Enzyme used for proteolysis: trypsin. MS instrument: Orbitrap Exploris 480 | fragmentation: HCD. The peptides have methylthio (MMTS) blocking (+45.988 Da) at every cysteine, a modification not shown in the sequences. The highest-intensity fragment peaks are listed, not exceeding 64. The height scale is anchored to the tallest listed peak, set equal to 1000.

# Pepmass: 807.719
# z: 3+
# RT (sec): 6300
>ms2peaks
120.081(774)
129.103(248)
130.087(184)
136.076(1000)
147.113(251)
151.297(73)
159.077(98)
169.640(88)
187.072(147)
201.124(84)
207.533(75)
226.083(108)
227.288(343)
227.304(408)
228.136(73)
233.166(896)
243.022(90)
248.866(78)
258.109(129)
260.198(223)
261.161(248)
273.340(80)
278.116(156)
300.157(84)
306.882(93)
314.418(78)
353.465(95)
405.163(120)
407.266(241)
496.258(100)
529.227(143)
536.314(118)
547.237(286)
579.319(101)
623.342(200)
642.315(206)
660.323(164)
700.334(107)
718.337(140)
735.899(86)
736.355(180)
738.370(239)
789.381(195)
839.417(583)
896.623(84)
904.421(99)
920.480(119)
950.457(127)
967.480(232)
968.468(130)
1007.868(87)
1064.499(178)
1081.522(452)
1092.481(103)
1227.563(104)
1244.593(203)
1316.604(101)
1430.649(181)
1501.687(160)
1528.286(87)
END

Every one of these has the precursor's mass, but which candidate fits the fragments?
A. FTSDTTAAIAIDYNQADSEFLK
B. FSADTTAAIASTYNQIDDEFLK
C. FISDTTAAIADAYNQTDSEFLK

Pick C, FISDTTAAIADAYNQTDSEFLK. Tally of matched b and y ions: 6 for A, 5 for B and 15 for C.

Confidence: 99%
Assigned peaks: y1 = 147.11; y2 = 260.20; y3 = 407.27; y4 = 536.31; y5 = 623.34; y6 = 738.37; y7 = 839.42; y8 = 967.48; y9 = 1081.52; y10 = 1244.59; y12 = 1430.65; y13 = 1501.69; b2 = 261.16; b7 = 736.36; b9 = 920.48; y1-H2O = 129.10; y1-NH3 = 130.09; y8-NH3 = 950.46; y9-NH3 = 1064.50; y10-NH3 = 1227.56; b7-H2O = 718.34; b8-H2O = 789.38; a2 = 233.17; int(AD-CO) = 159.08; int(AD) = 187.07; int(IS) = 201.12; int(ADA) = 258.11; int(YN) = 278.12; int(IAD) = 300.16; int(SDTT) = 405.16; immonium F = 120.08; immonium Y = 136.08